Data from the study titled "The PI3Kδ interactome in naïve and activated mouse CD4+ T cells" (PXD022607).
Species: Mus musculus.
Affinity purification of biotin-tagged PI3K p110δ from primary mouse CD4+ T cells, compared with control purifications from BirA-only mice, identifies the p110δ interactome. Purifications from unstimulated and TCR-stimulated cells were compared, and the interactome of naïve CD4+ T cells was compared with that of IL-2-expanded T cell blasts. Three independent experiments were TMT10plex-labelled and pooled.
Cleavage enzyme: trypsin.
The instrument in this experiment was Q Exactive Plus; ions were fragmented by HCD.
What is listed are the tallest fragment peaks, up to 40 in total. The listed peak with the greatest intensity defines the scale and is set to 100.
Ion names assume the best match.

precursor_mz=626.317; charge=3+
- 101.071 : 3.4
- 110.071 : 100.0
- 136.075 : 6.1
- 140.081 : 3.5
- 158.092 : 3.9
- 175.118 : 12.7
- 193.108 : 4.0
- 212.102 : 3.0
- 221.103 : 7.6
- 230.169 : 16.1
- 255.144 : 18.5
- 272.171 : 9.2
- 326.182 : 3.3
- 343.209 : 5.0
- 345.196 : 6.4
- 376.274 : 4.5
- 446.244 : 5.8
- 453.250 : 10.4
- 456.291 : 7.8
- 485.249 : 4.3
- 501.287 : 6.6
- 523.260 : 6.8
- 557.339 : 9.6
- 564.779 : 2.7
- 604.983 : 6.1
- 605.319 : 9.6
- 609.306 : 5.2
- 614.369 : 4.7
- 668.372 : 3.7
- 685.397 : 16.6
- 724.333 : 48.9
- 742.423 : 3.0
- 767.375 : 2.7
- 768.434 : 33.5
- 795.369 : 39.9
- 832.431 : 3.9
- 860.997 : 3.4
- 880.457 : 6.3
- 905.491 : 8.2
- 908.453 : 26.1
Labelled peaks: immonium Q = 101.071; immonium H = 110.071; immonium Y = 136.075; y(1)-NH3 = 158.092; y(1) = 175.118; intact tag = 230.169; y(2)-NH3 = 255.144; y(2) = 272.171; y(3)-NH3 = 326.182; y(3) = 343.209; b(1) = 345.196; b(2) = 446.244; y(8)-CH4SO++ = 453.250; y(4) = 456.291; y(8)++ = 485.249; b(7)++ = 523.260; y(5) = 557.339; precursor-CH4SO+++ = 604.983; precursor-CH4SO+++ isotope = 605.319; b(3) = 609.306; y(6)-NH3 = 668.372; y(6) = 685.397; b(4) = 724.333; a(5) = 767.375; y(7)-CH4SO = 768.434; b(5) = 795.369; y(7) = 832.431; a(6) = 880.457; y(8)-CH4SO = 905.491; b(6) = 908.453
Interpretation: [+229.1629]-DTYDALHM[+15.9949]QTLAPR
Probability: 99%
Mods: a TMT 6/10/11-plex tag on the N-terminus and oxidation on M8; Chemical formula: C78[13C]4H130N21[15N]O26S; Monoisotopic mass: 1875.9352 Da; Share of listed intensity explained: 91%; Bond coverage: 13 of 13; Source protein: T-cell surface glycoprotein CD3 zeta chain (Cd247, P24161); Taxon: Mus musculus